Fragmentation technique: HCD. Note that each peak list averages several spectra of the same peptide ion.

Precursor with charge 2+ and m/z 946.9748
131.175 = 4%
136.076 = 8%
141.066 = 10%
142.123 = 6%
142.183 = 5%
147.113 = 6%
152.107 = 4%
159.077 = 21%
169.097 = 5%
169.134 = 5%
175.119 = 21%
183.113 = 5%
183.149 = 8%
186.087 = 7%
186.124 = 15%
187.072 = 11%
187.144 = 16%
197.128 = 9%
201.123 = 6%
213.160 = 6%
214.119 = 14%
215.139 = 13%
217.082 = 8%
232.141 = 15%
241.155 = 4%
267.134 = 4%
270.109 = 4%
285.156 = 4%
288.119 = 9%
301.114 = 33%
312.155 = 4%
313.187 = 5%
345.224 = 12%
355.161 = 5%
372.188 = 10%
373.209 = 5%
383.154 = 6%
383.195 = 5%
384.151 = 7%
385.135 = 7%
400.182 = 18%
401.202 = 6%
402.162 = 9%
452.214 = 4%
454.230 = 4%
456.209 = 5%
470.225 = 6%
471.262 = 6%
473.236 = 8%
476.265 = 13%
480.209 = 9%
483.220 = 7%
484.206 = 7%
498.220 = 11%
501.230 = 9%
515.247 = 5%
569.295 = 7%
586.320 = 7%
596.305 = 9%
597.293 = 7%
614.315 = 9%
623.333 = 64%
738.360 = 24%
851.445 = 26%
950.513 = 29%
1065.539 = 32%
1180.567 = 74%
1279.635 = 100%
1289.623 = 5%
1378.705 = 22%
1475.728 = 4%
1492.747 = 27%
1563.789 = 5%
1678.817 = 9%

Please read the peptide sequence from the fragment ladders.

The precursor's neutral mass is 1891.935 Da, given m/z 946.9748 and charge 2+.

y series, read from the C-terminus, starting from water plus a proton (19.018):
y1 175.119: +156.101 = R
y2 232.141: +57.022 = G
y3 345.224: +113.083 = L/I
y4 476.265: +131.041 = M
y5 623.333: +147.068 = F
y6 738.360: +115.027 = D
y7 851.445: +113.085 = L/I
y8 950.513: +99.068 = V
y9 1065.539: +115.026 = D
y10 1180.567: +115.028 = D
y11 1279.635: +99.068 = V
y12 1378.705: +99.070 = V
y13 1492.747: +114.042 = N
y14 1563.789: +71.042 = A
y15 1678.817: +115.028 = a gap consistent with D
From the last y ion to the whole peptide (MH+): 214.13 = a gap consistent with L/I + T

b ladder, read from the N-terminal end, beginning with a proton (1.007):
b2 215.139: +214.132 = a gap consistent with L/I + T
b 401.202: +186.063 = a gap consistent with W, or A + D, or E + G
b 515.247: +114.045 = N
b 614.315: +99.068 = V

These steps get as far as (214.132 Da)(115.028 Da)ANVVDDVLDFMLGR, leaving the gaps open. L stands for leucine or isoleucine, which have the same mass.

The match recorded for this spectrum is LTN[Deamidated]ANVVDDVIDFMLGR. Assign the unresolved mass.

- LT: calculated 214.132, observed 214.132
- N[Deamidated]: calculated 115.027, observed 115.028
Total: 1891.935 Da calculated, 1891.935 Da from the precursor.

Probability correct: 0.99
Ions assigned:
175.119: y1
232.141: y2
345.224: y3
476.265: y4
623.333: y5
738.360: y6
851.445: y7
950.513: y8
1065.539: y9
1180.567: y10
1279.635: y11
1378.705: y12
1492.747: y13
1563.789: y14
1678.817: y15
215.139: b2
401.202: b4
515.247: b5
614.315: b6
1475.728: y13-NH3
197.128: b2-H2O
312.155: b3-H2O
383.195: b4-H2O
498.220: b5-NH3
596.305: b6-H2O
597.293: b6-NH3
187.144: a2
373.209: a4
586.320: a6
159.077: int N[Deamidated]A-CO
186.087: int AN
186.124: int NV-CO
187.072: int N[Deamidated]A
213.160: int VI
214.119: int NV
217.082: int TN[Deamidated]
270.109: int TN[Deamidated]A-H2O
285.156: int ANV
288.119: int TN[Deamidated]A
301.114: int N[Deamidated]AN
313.187: int NVV
400.182: int N[Deamidated]ANV
402.162: int TN[Deamidated]AN